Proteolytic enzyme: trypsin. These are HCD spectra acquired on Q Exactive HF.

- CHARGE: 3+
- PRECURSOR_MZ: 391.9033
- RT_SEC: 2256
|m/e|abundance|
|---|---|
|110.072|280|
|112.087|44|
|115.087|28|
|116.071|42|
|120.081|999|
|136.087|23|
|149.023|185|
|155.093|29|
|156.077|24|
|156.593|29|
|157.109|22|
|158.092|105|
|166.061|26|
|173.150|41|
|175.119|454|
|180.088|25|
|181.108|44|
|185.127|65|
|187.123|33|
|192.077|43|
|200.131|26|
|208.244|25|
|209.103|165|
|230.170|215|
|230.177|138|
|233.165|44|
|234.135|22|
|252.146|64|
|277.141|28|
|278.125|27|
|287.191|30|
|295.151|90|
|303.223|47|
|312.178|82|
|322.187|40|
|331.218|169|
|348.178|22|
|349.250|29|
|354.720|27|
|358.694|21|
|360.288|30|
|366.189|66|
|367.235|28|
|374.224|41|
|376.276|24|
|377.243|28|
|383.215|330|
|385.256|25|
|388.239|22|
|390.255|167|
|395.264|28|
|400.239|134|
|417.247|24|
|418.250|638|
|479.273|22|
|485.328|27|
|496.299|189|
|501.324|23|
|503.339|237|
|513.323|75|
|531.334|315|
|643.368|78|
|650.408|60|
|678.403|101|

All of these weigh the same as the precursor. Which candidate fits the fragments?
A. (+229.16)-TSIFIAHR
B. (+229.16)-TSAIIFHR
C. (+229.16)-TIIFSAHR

Chosen: A ((+229.16)-TSIFIAHR). Matching b and y ions: 11 for A, 5 for B and 5 for C.

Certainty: firm
Peaks accounted for:
| m/z | ion |
|---|---|
| 120.081 | imm. F |
| 418.250 | b2+ |
| 175.119 | y1+ |
| 383.215 | y3+ |
| 531.334 | b3+ |
| 110.072 | imm. H |
| 503.339 | a3+ |
| 230.170 | cleaved tag |
| 496.299 | y4+ |
| 331.218 | b1+ |
| 390.255 | a2+ |
| 209.103 | int. AH |
| 400.239 | b2-H2O+ |
| 158.092 | y1-NH3+ |
| 678.403 | b4+ |
| 295.151 | y2-NH3+ |
| 312.178 | y2+ |
| 643.368 | y5+ |
| 513.323 | b3-H2O+ |
| 366.189 | y3-NH3+ |
| 185.127 | int. IA |
| 650.408 | a4+ |
| 303.223 | a1+ |
| 112.087 | imm. R-NH3 |
| 181.108 | int. AH-CO |
| 322.187 | y5++ |
| 156.593 | y2++ |
| 157.109 | y1-H2O+ |
| 479.273 | y4-NH3+ |